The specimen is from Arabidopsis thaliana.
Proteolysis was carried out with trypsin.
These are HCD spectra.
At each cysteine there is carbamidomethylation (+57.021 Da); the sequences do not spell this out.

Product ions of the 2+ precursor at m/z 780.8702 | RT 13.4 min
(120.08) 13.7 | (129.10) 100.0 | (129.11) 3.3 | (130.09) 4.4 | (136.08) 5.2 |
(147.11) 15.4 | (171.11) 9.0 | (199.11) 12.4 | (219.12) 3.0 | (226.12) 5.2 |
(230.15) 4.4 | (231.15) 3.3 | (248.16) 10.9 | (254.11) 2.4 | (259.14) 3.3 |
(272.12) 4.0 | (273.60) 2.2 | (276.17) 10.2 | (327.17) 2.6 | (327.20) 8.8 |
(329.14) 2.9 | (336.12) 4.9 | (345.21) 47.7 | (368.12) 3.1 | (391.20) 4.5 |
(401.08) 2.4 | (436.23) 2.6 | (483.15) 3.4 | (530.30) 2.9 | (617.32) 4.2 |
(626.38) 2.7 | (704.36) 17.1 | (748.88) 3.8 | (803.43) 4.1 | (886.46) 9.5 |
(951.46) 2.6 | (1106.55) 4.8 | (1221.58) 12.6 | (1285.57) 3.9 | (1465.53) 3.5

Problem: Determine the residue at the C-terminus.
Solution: It is lysine (K).

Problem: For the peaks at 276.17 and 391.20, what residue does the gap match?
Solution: The gap comes to 115.03. The residue that fits is aspartate (D), residue mass 115.03.

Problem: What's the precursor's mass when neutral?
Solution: 1559.726 Da. Working: subtract the proton mass 1.00728 from the m/z, then multiply by 2.

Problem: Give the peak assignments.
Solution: 147.11 = y1; 248.16 = y2; 345.21 = y3; 530.30 = y5; 617.32 = y6; 704.36 = y7; 803.43 = y8; 1285.57 = y12; 276.17 = b2; 391.20 = b3; 129.10 = y1-H2O; 130.09 = y1-NH3; 230.15 = y2-H2O; 327.20 = y3-H2O; 886.46 = y9-CH4SO; 1106.55 = y11-CH4SO; 1221.58 = y12-CH4SO; 259.14 = b2-NH3; 171.11 = internal PT-CO; 199.11 = internal PT; 226.12 = internal QP; 327.17 = internal QPT; 336.12 = internal DGY; 368.12 = internal GYM(+15.99); 483.15 = internal DGYM(+15.99); 120.08 = immonium F; 136.08 = immonium Y

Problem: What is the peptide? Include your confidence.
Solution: FKDGYM(+15.99)VSSGQPTK - 0.99